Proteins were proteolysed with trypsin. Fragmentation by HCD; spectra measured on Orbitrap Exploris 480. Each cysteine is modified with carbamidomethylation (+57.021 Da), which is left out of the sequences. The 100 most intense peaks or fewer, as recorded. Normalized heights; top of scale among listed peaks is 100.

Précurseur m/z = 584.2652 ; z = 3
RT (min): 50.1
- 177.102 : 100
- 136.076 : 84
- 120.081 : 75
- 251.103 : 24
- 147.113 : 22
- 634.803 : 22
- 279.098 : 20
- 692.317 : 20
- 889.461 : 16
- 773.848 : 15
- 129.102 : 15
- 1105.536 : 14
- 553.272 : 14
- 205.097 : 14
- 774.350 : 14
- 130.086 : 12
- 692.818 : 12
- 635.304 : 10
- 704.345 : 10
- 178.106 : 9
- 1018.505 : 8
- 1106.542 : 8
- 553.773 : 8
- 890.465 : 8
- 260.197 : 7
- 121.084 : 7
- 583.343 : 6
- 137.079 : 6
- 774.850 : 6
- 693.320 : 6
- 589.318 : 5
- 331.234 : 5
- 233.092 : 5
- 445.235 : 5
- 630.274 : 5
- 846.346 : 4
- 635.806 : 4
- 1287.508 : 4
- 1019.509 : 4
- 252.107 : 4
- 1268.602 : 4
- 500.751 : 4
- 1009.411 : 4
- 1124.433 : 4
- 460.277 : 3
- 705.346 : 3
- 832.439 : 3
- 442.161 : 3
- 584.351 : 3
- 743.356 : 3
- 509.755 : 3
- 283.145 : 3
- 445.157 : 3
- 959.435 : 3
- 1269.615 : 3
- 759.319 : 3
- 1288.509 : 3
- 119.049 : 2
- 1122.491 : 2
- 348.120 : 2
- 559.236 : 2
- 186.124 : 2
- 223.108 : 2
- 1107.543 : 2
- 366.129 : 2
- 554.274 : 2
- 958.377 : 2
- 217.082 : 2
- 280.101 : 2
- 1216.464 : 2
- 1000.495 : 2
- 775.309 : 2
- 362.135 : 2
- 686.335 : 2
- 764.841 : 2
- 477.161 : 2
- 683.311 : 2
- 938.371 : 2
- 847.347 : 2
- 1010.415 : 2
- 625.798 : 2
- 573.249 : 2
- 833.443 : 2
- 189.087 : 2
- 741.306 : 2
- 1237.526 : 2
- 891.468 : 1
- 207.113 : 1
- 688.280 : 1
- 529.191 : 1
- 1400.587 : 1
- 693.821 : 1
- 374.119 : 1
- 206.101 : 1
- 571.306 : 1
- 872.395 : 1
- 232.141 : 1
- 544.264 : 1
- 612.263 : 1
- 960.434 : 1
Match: GFYDYSEGKDEEAIK
Confidence: 99%
Other candidates: none
Mass error: +0.2 ppm
Backbone bonds with an ion: 13 of 14
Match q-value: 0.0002
Peak assignments:
a2: 177.102
imm. Y: 136.076
imm. F: 120.081
int. YS: 251.103
y1: 147.113
y11²⁺: 634.803
int. YD: 279.098
y12²⁺: 692.317
y8: 889.461
y13²⁺: 773.848
y1-H2O: 129.102
y10: 1105.536
y10²⁺: 553.272
b2: 205.097
y13²⁺+i: 774.350
y1-NH3: 130.086
y12²⁺+i: 692.818
y11²⁺+i: 635.304
y6: 704.345
a2+i: 178.106
y9: 1018.505
y10+i: 1106.542
y10²⁺+i: 553.773
y8+i: 890.465
y2: 260.197
imm. F+i: 121.084
imm. Y+i: 137.079
y13²⁺+2i: 774.850
y12²⁺+2i: 693.320
y5: 589.318
y3: 331.234
int. YS-H2O: 233.092
y8²⁺: 445.235
y11²⁺+2i: 635.806
y9+i: 1019.509
int. YS+i: 252.107
y11: 1268.602
y9-H2O²⁺: 500.751
y4: 460.277
y6+i: 705.346
y7: 832.439
int. YDY: 442.161
y9²⁺: 509.755
int. DEEA: 445.157
y11+i: 1269.615
int. DYS-H2O: 348.120
int. GK: 186.124
int. YS-CO: 223.108
y10+2i: 1107.543
int. DYS: 366.129
y10²⁺+2i: 554.274
int. SE: 217.082
int. YD+i: 280.101
y9-H2O: 1000.495
y6-H2O: 686.335
y13-H2O²⁺: 764.841
y12-H2O²⁺: 683.311
y11-H2O²⁺: 625.798
y7+i: 833.443
int. SE-CO: 189.087
y8+2i: 891.468
int. YDYS: 529.191
y12²⁺+3i: 693.821
int. DEE: 374.119
b2+i: 206.101
y5-H2O: 571.306
y10-H2O²⁺: 544.264